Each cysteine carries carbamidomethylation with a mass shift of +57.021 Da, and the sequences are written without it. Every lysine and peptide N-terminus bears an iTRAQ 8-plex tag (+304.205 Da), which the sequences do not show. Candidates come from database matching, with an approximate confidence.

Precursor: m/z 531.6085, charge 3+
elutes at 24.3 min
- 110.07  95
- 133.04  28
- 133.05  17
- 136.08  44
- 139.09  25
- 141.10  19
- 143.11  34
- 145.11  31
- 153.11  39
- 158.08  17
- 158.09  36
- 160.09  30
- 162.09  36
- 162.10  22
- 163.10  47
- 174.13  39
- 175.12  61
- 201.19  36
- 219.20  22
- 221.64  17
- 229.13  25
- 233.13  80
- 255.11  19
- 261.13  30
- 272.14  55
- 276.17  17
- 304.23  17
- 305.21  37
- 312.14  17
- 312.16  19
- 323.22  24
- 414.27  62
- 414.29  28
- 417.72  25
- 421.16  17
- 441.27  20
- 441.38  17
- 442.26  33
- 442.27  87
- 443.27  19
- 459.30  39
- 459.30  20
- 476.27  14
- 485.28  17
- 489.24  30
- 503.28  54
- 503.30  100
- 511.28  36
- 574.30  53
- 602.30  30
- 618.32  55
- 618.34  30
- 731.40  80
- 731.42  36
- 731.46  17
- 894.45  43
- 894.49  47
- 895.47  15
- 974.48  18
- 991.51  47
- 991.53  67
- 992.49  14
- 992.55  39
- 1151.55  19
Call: HCPYLDTINR
Confidence in the match: 0.99
Modifications: only the fixed ones; Calculated monoisotopic mass: 1591.8084 Da; Mass error: -2.9 ppm; Bond coverage: 6 of 9; From protein: ubiquitinyl hydrolase 1 (USP39, A0ABI7W4D2); Residues: 104-113; Taxon: Felis catus; Neutral mass: 1591.804 Da
Peaks accounted for: 175.12 y1, 503.30 y4, 618.32 y5, 731.40 y6, 991.53 y8, 1151.55 y9, 442.27 b1, 221.64 b1^2, 602.30 b2, 158.09 y1-NH3, 272.14 y2-NH3, 485.28 y4-H2O, 974.48 y8-NH3, 574.30 a2, 421.16 internal-CPY, 110.07 immonium H, 136.08 immonium Y, 305.21 tag ion

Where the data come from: The sample was obtained from Felis catus. Experimental condition: time: 7 days post-infection. The proteins had been digested by trypsin. Mass spectrometer: TripleTOF 5600.